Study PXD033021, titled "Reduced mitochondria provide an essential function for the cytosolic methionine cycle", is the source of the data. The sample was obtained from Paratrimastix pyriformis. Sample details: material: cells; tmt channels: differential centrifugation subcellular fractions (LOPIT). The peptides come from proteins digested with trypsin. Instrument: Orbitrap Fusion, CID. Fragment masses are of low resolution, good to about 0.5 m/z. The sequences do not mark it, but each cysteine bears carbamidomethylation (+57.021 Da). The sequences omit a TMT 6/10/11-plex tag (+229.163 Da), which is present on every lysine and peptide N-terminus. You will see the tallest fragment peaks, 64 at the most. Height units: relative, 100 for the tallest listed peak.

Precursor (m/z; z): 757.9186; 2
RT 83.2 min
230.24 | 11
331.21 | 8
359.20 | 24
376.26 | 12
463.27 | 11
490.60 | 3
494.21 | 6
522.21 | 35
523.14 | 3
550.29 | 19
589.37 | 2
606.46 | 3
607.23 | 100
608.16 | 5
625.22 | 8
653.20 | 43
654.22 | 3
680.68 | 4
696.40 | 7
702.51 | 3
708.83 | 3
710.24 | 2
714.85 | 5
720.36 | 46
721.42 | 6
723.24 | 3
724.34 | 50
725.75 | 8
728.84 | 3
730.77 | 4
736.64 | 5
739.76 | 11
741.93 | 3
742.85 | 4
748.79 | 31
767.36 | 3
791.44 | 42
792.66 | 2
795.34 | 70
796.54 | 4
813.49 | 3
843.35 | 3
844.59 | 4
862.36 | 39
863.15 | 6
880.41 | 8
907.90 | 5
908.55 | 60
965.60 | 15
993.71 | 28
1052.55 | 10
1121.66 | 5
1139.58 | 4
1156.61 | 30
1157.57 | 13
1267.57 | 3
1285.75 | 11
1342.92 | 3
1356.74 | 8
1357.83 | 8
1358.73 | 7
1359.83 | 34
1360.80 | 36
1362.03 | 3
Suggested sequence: EYMAAIGSSK (confidence 0.99)
Theoretical neutral mass: 1513.8216 Da | Share of listed intensity explained: 78% | Bond coverage: 9 of 9 | Organism: Paratrimastix pyriformis | Neutral mass: 1513.823 Da | Residues the ladder does not order: none
Fragment matches:
331.21	a(1)+
359.20	b(1)+
376.26	y(1)+
463.27	y(2)+
494.21	a(2)+
522.21	b(2)+
523.14	b(2)+ M+1
550.29	y(3)+
589.37	y(4)-H2O+
607.23	y(4)+
608.16	y(4)+ M+1
625.22	a(3)+
653.20	b(3)+
654.22	b(3)+ M+1
696.40	a(4)+
702.51	y(5)-H2O+
720.36	y(5)+
721.42	y(5)+ M+1
724.34	b(4)+
748.79	p-H2O++
767.36	a(5)+
791.44	y(6)+
795.34	b(5)+
796.54	b(5)+ M+1
844.59	y(7)-H2O+
862.36	y(7)+
880.41	a(6)+
908.55	b(6)+
965.60	b(7)+
993.71	y(8)+
1052.55	b(8)+
1121.66	b(9)-H2O+
1156.61	y(9)+
1157.57	y(9)+ M+1